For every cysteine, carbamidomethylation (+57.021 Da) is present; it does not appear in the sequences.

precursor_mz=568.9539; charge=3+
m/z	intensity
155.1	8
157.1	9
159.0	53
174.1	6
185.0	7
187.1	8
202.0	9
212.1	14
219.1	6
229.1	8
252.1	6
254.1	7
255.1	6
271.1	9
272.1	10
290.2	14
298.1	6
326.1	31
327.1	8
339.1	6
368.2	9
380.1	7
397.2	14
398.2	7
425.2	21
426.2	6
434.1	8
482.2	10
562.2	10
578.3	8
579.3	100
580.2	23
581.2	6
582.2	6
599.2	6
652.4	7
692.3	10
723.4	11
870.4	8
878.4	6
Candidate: NSSYFVEWIPNNVK[+8.0142], firm, 99%
PTMs: a heavy SILAC label on K14 | Chemical formula: C73[13C]6H113N17[15N]2O23 | Precursor error: +0.0 ppm | Share of listed intensity explained: 59% | Observed mass: 1703.840 Da
Labelled peaks: 155.1 [y1] | 159.0 [Imm-W] | 174.1 [a2] | 202.0 [b2] | 254.1 [y2] | 271.1 [b3-H2O] | 272.1 [b3-NH3] | 290.2 [y5²⁺] | 368.2 [y3] | 434.1 [b4-H2O] | 482.2 [y4] | 562.2 [y5-NH3] | 579.3 [y5] | 580.2 [y5+i] | 582.2 [b5-NH3] | 599.2 [b5] | 692.3 [y6] | 878.4 [y7]

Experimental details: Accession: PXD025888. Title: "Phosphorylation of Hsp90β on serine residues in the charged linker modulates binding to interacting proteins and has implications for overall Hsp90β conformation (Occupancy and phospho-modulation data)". Derived from Homo sapiens. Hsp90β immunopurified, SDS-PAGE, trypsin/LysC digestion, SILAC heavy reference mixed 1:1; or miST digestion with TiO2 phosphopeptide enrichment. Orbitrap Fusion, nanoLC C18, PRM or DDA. The instrument was Orbitrap Fusion. Fragment masses are of low resolution, good to about 0.5 m/z.